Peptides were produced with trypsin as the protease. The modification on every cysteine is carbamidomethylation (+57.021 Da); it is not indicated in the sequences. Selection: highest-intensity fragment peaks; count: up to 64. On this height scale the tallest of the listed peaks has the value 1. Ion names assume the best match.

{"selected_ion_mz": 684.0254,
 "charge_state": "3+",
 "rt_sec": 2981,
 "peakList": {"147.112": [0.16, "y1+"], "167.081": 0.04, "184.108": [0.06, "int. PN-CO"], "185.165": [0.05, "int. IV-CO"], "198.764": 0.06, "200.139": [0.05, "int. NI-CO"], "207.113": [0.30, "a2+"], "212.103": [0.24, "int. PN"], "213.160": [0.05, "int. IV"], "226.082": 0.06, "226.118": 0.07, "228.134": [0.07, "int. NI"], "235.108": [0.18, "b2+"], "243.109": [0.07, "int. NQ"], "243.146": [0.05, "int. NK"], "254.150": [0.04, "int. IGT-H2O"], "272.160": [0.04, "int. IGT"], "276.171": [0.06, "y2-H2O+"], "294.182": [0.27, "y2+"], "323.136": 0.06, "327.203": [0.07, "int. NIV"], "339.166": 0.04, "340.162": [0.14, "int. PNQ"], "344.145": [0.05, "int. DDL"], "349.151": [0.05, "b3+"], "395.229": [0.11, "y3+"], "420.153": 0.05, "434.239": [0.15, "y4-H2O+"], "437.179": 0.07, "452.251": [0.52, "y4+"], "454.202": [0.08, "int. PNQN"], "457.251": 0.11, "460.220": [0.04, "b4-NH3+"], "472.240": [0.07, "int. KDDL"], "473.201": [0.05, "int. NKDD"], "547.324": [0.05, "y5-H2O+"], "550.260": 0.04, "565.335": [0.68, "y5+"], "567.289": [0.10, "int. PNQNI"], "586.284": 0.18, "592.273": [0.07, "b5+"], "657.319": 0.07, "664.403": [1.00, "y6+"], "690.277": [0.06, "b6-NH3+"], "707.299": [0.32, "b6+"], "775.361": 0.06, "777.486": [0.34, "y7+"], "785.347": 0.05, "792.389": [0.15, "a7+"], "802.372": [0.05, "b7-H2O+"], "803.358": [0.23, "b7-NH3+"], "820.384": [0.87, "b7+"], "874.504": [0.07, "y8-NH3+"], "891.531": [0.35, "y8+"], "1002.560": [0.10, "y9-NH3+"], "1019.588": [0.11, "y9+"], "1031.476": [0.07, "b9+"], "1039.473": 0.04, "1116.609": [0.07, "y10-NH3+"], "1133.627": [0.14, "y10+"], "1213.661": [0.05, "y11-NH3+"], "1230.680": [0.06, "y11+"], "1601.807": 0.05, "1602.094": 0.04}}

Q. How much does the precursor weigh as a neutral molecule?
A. The m/z less the proton mass (1.00728), all multiplied by 3, is 2049.054 Da.

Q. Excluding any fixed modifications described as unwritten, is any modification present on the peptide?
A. None to report.

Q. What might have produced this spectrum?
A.
- YANKDDLPNQNIVIGTFK, probability 99%